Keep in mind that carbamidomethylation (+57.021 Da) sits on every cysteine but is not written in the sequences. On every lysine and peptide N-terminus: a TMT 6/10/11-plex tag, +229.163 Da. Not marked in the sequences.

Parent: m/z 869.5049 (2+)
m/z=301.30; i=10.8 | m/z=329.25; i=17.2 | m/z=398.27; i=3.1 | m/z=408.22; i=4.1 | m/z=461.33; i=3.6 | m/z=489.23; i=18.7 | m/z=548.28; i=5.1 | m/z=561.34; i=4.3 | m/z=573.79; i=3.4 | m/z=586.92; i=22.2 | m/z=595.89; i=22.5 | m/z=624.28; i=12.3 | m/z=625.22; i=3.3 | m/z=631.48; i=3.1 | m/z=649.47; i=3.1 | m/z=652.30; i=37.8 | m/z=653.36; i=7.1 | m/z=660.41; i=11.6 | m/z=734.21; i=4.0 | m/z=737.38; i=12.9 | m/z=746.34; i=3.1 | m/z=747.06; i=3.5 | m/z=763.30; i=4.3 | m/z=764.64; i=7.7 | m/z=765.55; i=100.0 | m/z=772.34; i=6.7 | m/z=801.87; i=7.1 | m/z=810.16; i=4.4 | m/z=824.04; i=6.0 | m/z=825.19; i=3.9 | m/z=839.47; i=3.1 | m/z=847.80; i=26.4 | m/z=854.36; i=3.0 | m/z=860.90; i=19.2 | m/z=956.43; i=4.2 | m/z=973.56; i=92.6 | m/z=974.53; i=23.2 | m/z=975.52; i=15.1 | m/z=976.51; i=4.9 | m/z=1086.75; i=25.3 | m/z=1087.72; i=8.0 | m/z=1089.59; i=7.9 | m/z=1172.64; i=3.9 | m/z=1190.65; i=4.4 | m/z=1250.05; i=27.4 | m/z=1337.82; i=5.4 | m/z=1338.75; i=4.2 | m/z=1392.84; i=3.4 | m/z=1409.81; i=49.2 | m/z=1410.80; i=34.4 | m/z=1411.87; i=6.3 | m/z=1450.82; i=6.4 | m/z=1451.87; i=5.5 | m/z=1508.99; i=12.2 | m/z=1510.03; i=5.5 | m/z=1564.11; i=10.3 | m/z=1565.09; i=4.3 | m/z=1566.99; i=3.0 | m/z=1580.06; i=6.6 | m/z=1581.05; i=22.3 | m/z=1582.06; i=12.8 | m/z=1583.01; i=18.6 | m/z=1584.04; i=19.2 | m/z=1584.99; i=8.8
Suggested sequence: VCYLPLNTFLLR
Conf.: firm
Next best: none
Molecular formula: C79[13C]4H133N18[15N]O19S | Precursor mass error: +5.9 ppm | Intensity explained: 64% | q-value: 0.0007 | Measured neutral mass: 1736.995 Da
Explained peaks: 301.30 a1, 329.25 b1, 461.33 a2, 489.23 b2, 548.28 y4, 624.28 a3, 631.48 y5-H2O, 649.47 y5, 652.30 b3, 653.36 b3 isotope, 737.38 a4, 746.34 y6-NH3, 763.30 y6, 765.55 b4, 973.56 y8, 974.53 y8 isotope, 1086.75 y9, 1087.72 y9 isotope, 1089.59 b7, 1172.64 b8-H2O, 1190.65 b8, 1250.05 y10, 1337.82 b9, 1338.75 b9 isotope, 1392.84 y11-NH3, 1409.81 y11, 1410.80 y11 isotope, 1450.82 b10, 1451.87 b10 isotope, 1564.11 b11, 1565.09 b11 isotope

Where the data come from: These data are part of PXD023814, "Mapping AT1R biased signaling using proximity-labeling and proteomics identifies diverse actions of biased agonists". The analysed material came from Homo sapiens. Sample details: material: cells (streptavidin-enriched proximity-labeled proteins); genotype: doxycycline-inducible AT1R-APEX overexpression; extract: biotin-streptavidin enrichment; method: TMT multiplexed labeling, Orbitrap. Enzyme: trypsin. Peptides were fragmented with CID. Expect fragment mass errors of up to 0.5 m/z.